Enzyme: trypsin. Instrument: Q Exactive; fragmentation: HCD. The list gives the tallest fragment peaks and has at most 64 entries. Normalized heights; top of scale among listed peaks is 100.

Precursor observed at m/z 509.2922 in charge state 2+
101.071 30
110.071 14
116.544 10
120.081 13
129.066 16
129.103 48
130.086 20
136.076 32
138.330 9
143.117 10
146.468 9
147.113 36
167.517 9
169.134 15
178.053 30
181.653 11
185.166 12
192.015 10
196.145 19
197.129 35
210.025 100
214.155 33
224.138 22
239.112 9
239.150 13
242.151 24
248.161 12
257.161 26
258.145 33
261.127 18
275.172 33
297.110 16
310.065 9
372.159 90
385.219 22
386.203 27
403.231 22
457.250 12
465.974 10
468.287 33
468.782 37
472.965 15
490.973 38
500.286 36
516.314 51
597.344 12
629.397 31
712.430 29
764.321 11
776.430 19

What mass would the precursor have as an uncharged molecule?
1016.570 Da, obtained as 2 × (m/z − 1.00728).

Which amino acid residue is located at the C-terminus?
Lysine, symbol K.

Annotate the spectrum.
{"y1 +K": 147.11, "y2 +Q": 275.17, "y3 +Q": 403.23, "y4 +L": 516.31, "y5 +I": 629.40, "y6 +M[Oxidation]": 776.43, "b2 +QL": 242.15, "y1-H2O": 129.10, "y1-NH3": 130.09, "y2-H2O": 257.16, "y2-NH3": 258.15, "y3-H2O": 385.22, "y3-NH3": 386.20, "y6-CH4SO": 712.43, "b2-H2O": 224.14, "b3-NH3": 372.16, "b5-H2O": 597.34, "a1": 101.07, "a2": 214.16, "precursor-H2O(2+)": 500.29, "internal LM[Oxidation]": 261.13}

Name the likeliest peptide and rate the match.
1. QLM[Oxidation]ILQQK [very strong]

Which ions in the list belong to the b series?
b2.